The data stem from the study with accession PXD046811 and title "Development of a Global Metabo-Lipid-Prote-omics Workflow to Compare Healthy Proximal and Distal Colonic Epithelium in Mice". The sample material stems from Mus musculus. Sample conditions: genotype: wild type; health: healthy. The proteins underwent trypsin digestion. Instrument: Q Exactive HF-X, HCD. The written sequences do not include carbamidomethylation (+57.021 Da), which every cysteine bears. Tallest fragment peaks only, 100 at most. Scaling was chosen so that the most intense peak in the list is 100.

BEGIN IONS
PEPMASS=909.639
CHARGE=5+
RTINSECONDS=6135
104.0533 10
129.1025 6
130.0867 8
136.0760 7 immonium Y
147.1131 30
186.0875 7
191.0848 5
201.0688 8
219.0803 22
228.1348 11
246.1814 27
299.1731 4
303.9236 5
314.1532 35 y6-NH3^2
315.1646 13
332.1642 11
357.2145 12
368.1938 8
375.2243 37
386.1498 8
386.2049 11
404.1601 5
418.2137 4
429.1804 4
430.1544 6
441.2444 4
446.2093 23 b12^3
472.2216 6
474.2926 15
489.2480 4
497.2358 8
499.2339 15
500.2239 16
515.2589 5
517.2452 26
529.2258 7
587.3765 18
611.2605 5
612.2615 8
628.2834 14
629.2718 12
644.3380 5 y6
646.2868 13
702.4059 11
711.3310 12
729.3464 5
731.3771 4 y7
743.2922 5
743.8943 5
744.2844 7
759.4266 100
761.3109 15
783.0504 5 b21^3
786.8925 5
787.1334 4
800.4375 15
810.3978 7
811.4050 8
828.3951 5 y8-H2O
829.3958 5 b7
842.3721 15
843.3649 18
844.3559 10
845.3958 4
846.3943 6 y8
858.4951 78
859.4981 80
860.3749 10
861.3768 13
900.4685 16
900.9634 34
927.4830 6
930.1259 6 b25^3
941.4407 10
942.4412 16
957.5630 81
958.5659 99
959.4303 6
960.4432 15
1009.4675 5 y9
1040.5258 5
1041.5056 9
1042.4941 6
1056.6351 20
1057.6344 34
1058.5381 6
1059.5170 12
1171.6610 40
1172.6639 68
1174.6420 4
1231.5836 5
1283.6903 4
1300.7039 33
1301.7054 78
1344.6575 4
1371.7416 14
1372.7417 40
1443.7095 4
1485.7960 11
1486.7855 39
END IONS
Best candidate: KHEAFESDLAAHQDRVEQIAAIAQELNELDYYDSPSVN[Deamidated]AR (0.45)